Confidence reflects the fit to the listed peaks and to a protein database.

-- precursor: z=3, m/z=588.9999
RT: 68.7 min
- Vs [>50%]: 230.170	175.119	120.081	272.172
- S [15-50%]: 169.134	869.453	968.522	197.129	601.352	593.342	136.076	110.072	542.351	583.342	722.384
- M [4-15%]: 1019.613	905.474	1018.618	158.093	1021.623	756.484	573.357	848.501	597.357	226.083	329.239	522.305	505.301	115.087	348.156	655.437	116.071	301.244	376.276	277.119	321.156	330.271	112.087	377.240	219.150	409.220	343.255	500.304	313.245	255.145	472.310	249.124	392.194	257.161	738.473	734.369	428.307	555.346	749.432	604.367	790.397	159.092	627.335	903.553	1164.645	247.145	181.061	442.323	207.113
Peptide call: ENK(+229.16)PVVFEALAYR - 99%
Chemical formula: C79[13C]4H130N19[15N]O22 | Calculated monoisotopic mass: 1763.9773 Da | Matched intensity: 51% | Bonds covered: 8 of 12 | Protein match: 2-oxoisovalerate dehydrogenase subunit alpha (Bckdha, Q9VHB8) | Protein positions: 314-326 | Observed mass: 1763.978 Da
Peaks accounted for: 112.087 [imm(R-NH3)], 120.081 [imm(F)], 136.076 [imm(Y)], 158.093 [y1-NH3], 175.119 [y1], 226.083 [b2-H2O], 230.170 [cleaved tag], 321.156 [y2-NH3], 348.156 [internal FEA], 392.194 [y3-NH3], 409.220 [y3], 522.305 [y4], 573.357 [a3], 583.342 [b3-H2O], 593.342 [y5], 601.352 [b3], 722.384 [y6], 869.453 [y7], 968.522 [y8], 1164.645 [y10]

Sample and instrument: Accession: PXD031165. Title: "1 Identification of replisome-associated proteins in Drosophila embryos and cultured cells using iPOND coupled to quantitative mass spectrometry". Source species: Drosophila melanogaster. Experimental condition: extract: iPOND streptavidin pull-down of EdU-labelled nascent chromatin; multiplexed conditions: EdU pulse and thymidine chase replicates. Cleaved with trypsin. The fragmentation method was HCD.